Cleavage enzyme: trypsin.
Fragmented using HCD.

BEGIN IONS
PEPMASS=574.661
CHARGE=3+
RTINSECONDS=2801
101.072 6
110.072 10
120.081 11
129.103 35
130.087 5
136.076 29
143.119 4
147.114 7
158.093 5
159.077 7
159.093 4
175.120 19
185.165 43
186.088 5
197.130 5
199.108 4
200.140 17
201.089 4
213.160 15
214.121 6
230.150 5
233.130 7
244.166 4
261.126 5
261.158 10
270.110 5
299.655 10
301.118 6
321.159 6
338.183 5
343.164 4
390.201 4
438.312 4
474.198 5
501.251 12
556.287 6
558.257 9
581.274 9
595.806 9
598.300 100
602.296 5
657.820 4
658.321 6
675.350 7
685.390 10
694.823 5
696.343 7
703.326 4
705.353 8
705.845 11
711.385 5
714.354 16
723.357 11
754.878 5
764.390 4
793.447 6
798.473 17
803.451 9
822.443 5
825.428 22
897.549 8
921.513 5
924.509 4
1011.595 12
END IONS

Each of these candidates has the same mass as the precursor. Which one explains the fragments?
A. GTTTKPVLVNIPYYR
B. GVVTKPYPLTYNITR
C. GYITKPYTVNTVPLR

Candidate A, GTTTKPVLVNIPYYR. b and y ions matched: 13 for A, 1 for B and 2 for C.

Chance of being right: 99%
Peak identities:
* 136.076 = imm. Y
* 158.093 = y1-NH3
* 159.077 = b2
* 175.120 = y1
* 185.165 = internal VL-CO
* 197.130 = internal PV
* 213.160 = internal VL
* 214.121 = internal VN
* 230.150 = internal TK
* 233.130 = internal PY-CO
* 261.126 = internal PY
* 299.655 = y4++
* 321.159 = y2-NH3
* 338.183 = y2
* 343.164 = b4-H2O
* 438.312 = internal KPVL
* 501.251 = y3
* 581.274 = y4-NH3
* 598.300 = y4
* 685.390 = b7
* 711.385 = y5
* 798.473 = b8
* 825.428 = y6
* 897.549 = b9
* 924.509 = y7
* 1011.595 = b10